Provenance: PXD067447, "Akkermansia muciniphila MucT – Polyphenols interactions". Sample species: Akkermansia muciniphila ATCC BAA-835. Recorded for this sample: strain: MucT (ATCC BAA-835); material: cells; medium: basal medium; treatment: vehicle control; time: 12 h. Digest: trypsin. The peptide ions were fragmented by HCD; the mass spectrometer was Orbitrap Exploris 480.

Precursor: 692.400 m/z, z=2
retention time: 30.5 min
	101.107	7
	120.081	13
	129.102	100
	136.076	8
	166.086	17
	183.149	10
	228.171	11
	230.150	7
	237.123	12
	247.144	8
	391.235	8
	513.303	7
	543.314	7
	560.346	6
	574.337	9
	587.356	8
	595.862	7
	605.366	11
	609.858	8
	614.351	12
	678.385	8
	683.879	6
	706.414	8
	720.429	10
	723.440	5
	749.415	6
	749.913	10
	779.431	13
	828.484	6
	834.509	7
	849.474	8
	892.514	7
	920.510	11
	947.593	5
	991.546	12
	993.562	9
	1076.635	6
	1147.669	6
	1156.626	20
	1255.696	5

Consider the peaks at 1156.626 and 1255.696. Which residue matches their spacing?
gap=99.070; residue=valine (V); residue mass=99.068

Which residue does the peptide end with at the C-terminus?
That is phenylalanine (F).

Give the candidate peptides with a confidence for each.
- KVYTITKIEAAF (0.99)

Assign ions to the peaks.
101.11 a(1); 120.08 Imm-F; 136.08 Imm-Y; 166.09 y(1); 228.17 b(2); 230.15 internal-TK; 237.12 y(2); 391.24 b(3); 574.34 b(10)^2; 587.36 b(5)-H2O; 605.37 b(5); 609.86 b(11)^2; 678.39 y(6); 683.88 precursor-NH3^2; 706.41 b(6); 779.43 y(7); 834.51 b(7); 892.51 y(8); 947.59 b(8); 993.56 y(9); 1076.64 b(9); 1147.67 b(10); 1156.63 y(10); 1255.70 y(11)

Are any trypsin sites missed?
2 missed: after K1 and K7.

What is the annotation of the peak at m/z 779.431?
That's y(7) at m/z 779.431, in other words the last 7 residues (TKIEAAF), charge 1+.

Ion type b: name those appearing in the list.
b2, b3, b5, b6, b7, b8, b9, b10 and b11.

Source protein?
GreA/GreB family elongation factor (Amuc_0531, B2UNZ9), residues 604 to 615.